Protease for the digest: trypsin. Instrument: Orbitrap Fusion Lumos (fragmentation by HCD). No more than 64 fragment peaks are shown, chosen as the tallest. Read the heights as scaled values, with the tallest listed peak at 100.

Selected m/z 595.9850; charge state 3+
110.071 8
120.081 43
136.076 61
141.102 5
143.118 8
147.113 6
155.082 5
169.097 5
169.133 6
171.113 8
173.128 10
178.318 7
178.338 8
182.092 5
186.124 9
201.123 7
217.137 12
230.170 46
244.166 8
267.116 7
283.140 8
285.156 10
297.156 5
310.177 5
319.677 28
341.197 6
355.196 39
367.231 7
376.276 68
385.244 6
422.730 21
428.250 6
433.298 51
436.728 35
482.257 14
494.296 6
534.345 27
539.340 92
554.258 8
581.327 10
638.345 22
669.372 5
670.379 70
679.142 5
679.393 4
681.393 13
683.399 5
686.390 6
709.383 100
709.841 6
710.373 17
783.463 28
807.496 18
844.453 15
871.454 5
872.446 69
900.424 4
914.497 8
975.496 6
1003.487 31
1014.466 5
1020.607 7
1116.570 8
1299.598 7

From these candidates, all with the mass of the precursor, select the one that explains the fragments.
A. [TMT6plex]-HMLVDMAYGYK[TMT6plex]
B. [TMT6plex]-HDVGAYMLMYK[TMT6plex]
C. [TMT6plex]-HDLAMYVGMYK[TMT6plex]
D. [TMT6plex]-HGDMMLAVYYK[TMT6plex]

The peptide is [TMT6plex]-HDVGAYMLMYK[TMT6plex] (B). Tally of matched b and y ions: 4 for A, 16 for B, 7 for C and 4 for D.

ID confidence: 99%
Peaks accounted for:
  376.28 y1
  539.34 y2
  670.38 y3
  783.46 y4
  914.50 y5
  367.23 b1
  482.26 b2
  581.33 b3
  638.35 b4
  319.68 b4^2
  709.38 b5
  355.20 b5^2
  872.45 b6
  436.73 b6^2
  1003.49 b7
  1116.57 b8
  681.39 a5
  844.45 a6
  975.50 a7
  110.07 H immonium
  136.08 Y immonium
  230.17 tag ion